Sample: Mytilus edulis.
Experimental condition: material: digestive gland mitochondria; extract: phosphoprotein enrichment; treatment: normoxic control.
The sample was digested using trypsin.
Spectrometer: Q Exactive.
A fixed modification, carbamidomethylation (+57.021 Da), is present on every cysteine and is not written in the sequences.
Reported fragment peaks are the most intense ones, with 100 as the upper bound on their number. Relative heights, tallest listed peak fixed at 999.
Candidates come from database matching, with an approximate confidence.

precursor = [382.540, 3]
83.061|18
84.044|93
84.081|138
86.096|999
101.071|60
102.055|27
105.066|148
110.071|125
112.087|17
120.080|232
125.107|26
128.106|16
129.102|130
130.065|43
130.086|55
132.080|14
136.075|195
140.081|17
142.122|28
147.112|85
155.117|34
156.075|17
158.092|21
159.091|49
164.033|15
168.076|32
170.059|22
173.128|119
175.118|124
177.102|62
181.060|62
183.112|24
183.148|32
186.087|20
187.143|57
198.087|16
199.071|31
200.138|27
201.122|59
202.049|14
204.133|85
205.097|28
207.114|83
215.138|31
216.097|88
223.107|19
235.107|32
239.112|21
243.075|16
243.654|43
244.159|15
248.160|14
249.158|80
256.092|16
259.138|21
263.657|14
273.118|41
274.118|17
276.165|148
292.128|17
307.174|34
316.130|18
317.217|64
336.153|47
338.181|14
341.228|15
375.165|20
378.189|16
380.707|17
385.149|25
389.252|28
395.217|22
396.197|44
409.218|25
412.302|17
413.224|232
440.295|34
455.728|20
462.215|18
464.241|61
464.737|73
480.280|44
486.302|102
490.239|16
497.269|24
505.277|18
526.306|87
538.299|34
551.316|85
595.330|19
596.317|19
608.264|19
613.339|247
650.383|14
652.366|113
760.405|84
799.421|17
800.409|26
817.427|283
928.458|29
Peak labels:
y1 +R 175.118
y2 +T 276.165
y3 +H 413.224
y3^2 207.114
y4 +I 526.306
y4^2 263.657
y5 +S 613.339
y5^2 307.174
y6 +F 760.405
y6^2 380.707
y7 +G 817.427
y7^2 409.218
b2 +LS 201.122
y1-NH3 158.092
y2-NH3 259.138
y3-H2O 395.217
y3-NH3 396.197
y5-H2O 595.330
y5-NH3 596.317
y7-H2O 799.421
y8-NH3 928.458
y8-H2O^2 464.241
y8-NH3^2 464.737
b2-H2O 183.112
a2 173.128
int GF-CO 177.102
int QG 186.087
int SQ-H2O 198.087
int GF 205.097
int SQ 216.097
int FS 235.107
int HT 239.112
int SQG 273.118
int GFS-H2O 274.118
int GFS 292.128
int SIH 338.181
imm. Q-NH3 84.044
imm. L/I 86.096
imm. Q 101.071
imm. H 110.071
imm. R-NH3 112.087
imm. F 120.080
ID: LSQGFSIHTR 0.99
PTMs: none
Formula: C50H80N16O15
Calculated monoisotopic mass: 1144.5989 Da
Explained intensity: 61%
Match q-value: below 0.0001
Measured neutral mass: 1144.598 Da